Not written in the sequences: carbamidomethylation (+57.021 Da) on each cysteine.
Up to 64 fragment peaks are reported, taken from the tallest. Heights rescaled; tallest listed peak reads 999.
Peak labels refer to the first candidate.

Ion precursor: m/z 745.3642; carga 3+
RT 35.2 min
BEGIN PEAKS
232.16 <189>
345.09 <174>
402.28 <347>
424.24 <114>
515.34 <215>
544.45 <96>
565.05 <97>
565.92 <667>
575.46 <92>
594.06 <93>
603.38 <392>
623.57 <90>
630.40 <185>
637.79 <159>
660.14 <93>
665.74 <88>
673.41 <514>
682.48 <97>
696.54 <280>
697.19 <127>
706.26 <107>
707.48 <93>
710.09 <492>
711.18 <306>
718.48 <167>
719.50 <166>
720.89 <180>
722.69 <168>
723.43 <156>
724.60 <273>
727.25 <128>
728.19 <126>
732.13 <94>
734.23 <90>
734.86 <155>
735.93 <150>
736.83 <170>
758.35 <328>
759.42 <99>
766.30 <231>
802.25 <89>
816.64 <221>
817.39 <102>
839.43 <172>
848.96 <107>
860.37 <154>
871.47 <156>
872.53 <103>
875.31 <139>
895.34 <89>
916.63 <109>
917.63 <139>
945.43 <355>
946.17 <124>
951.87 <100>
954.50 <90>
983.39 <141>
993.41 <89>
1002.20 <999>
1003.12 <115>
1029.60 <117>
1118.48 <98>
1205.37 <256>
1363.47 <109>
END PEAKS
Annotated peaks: 232.16 is y2 +GR; 345.09 is y3 +I; 402.28 is y4 +G; 515.34 is y5 +L; 630.40 is y6 +D; 758.35 is y7 +Q; 871.47 is y8 +L; 1029.60 is y10 +SA; 565.05 is y11 2+ +V; 734.86 is y14 2+ +PEN; 816.64 is y15 2+ +Y; 766.30 is b7; 1205.37 is b11; 603.38 is b11 2+; 1363.47 is b13 +SA; 682.48 is b13 2+; 860.37 is b16 2+ +LQD; 945.43 is b18 2+ +LG; 1002.20 is b19 2+ +I; 637.79 is b12-H2O 2+; 673.41 is b13-H2O 2+; 759.42 is y7 13C; 872.53 is y8 13C
Best match: VAGMN[+0.9840]EYPENVSALQDLGIGR (85%)
Calculated mass: 2233.0685 Da
Precursor error: +1.0 ppm
Intensity explained: 47%
Observed mass: 2233.071 Da
Order not shown by the fragments: V1-E6, P8-N10, S12-A13, G20-R21

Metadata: Species: Eubacterium limosum. Proteome of Eubacterium limosum grown on gamma-butyrobetaine to identify enzymes for its demethylation. Four biological replicate cultures were analyzed; comparison to lactate-grown cells comes from earlier datasets. The sample: strain: ATCC 8486; genome: CP019962.1; material: cells; treatment: gamma-butyrobetaine as growth substrate; dose: 50 mM; medium: defined anaerobic low salt medium. Cleaved with trypsin. Source instrument: Orbitrap Fusion. Fragment m/z values are accurate only to about 0.5.